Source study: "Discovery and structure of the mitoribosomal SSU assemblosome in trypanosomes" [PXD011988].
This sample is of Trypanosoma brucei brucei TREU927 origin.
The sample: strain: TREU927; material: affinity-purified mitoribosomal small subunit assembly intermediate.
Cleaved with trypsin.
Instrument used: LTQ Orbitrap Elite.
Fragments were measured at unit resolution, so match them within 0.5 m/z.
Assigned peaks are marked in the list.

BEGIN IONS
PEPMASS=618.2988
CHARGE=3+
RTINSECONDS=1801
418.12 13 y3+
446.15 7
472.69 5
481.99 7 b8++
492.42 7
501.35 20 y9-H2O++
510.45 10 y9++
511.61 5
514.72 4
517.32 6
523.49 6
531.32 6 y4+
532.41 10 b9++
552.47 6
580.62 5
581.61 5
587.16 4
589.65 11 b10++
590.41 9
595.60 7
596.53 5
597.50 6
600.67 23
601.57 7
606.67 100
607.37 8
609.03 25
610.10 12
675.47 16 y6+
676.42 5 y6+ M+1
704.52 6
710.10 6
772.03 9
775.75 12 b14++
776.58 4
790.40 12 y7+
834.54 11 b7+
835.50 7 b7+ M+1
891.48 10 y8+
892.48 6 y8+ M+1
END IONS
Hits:
1. FHSTFTIQTDGSLNER (confidence 0.90)
Chemical formula: C80H121N23O28 | Calculated mass: 1851.8751 Da | Error: -0.3 ppm | Intensity explained: 35% | Source protein: Uncharacterized protein (Tb10.6k15.1920, Q38AB0) | Position in protein: 78-93 | Order not fixed by the main ion series: F1-I7, G11-S12, E15-R16